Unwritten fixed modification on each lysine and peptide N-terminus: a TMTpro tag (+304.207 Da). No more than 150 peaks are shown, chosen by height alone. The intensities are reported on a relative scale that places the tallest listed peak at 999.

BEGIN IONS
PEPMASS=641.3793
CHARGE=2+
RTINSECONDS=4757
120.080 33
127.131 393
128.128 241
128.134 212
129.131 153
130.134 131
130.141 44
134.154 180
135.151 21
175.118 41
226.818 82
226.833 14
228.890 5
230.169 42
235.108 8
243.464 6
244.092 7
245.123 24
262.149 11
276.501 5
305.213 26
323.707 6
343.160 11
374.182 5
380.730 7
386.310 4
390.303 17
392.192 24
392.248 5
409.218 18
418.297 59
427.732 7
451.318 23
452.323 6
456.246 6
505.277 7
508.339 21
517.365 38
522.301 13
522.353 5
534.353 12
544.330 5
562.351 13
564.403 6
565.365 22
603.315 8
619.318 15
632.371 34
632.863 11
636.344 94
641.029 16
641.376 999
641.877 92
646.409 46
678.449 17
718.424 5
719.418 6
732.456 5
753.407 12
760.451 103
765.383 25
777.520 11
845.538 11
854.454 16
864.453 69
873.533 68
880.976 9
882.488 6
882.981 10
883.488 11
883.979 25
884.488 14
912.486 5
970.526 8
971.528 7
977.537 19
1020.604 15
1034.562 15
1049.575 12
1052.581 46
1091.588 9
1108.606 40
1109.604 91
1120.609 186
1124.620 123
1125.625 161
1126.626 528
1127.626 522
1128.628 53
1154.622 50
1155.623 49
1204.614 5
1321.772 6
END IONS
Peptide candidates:
1) LVENLFSR, probability 99%
Molecular formula: C52[13C]7H97N13[15N]2O16
Monoisotopic mass: 1280.7413 Da
Error: +2.1 ppm
Observed mass: 1280.744 Da
Order taken from the database: none
Peak identities:
175.118 → y1
262.149 → y2
409.218 → y3
522.301 → y4
636.344 → y5
765.383 → y6
864.453 → y7
418.297 → b1
517.365 → b2
646.409 → b3
760.451 → b4
873.533 → b5
1020.604 → b6
245.123 → y2-NH3
392.192 → y3-NH3
505.277 → y4-NH3
619.318 → y5-NH3
390.303 → a1
732.456 → a4
845.538 → a5
632.371 → p-H2O++
632.863 → p-NH3++
641.376 → p++
343.160 → VEN internal
456.246 → VENL internal
120.080 → F immonium
305.213 → tag ion
127.131 → reporter ion
128.128 → reporter ion
128.134 → reporter ion
129.131 → reporter ion
130.134 → reporter ion
130.141 → reporter ion
134.154 → reporter ion
135.151 → reporter ion
641.877 → p++ iso1

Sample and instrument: Peptides were generated by digestion with trypsin. Mass spectrometer used: Orbitrap Fusion Lumos.